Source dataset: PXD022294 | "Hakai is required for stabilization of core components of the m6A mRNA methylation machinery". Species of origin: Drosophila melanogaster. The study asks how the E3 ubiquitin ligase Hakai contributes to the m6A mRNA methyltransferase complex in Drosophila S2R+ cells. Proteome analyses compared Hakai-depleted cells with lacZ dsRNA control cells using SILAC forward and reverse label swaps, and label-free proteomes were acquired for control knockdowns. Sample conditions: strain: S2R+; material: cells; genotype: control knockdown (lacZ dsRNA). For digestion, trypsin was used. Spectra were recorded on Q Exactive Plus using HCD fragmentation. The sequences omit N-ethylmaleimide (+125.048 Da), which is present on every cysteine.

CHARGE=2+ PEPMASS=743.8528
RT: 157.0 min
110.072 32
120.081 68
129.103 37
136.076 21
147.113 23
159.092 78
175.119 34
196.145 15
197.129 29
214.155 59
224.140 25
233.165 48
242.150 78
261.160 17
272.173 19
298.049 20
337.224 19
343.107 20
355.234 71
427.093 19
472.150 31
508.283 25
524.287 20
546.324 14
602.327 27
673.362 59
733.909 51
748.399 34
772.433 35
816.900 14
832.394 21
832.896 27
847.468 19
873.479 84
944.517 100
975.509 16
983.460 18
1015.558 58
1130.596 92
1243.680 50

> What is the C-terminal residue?
Lysine (K)

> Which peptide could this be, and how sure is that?
CNEPAVW[+15.9949]SQLAK, probability 90%

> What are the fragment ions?
y1	147.113
y5	546.324
y6	748.399
y7	847.468
y9	1015.558
y9^2	508.283
b2	343.107
b3	472.150
y1-18	129.103
imm W	159.092

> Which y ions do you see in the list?
y1, y5, y6, y7 and y9.